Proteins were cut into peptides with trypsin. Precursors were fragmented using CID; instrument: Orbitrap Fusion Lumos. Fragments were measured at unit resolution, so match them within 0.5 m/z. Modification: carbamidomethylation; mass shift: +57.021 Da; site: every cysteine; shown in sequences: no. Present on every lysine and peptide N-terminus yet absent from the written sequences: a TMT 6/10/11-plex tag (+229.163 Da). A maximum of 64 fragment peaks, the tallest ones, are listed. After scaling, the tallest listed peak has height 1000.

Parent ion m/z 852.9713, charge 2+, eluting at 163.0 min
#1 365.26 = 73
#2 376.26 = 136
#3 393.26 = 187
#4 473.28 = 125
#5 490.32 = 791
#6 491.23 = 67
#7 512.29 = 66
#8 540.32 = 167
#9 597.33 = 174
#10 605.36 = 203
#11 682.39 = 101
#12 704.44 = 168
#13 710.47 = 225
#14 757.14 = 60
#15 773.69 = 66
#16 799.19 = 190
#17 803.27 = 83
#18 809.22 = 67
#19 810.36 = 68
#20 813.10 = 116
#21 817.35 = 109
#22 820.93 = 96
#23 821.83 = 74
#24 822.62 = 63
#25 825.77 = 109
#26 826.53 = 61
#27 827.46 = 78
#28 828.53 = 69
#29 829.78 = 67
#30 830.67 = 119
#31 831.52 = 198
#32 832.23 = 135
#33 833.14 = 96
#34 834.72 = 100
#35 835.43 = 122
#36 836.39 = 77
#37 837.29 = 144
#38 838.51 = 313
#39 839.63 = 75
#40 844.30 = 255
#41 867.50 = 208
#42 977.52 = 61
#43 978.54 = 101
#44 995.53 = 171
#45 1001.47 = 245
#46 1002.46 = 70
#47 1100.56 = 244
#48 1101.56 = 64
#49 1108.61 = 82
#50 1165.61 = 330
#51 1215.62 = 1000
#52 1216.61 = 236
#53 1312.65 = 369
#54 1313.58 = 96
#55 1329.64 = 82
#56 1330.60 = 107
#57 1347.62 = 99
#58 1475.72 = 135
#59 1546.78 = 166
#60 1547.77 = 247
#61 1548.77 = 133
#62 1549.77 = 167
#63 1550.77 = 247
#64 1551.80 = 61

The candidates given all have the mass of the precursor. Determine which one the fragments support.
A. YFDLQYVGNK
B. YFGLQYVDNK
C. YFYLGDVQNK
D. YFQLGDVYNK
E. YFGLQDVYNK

YFGLQYVDNK, choice B.

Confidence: 99%
Assigned peaks: a1+ 365.26, y1+ 376.26, b1+ 393.26, y2-NH3+ 473.28, y2+ 490.32, y2+ isotope 491.23, a2+ 512.29, b2+ 540.32, b3+ 597.33, y3+ 605.36, a4+ 682.39, y4+ 704.44, b4+ 710.47, b5+ 838.51, b5+ isotope 839.63, precursor-H2O++ 844.30, y5+ 867.50, y6-H2O+ 977.52, y6-NH3+ 978.54, y6+ 995.53, b6+ 1001.47, b6+ isotope 1002.46, b7+ 1100.56, b7+ isotope 1101.56, y7+ 1108.61, y8+ 1165.61, b8+ 1215.62, b8+ isotope 1216.61, y9+ 1312.65, y9+ isotope 1313.58, b9+ 1329.64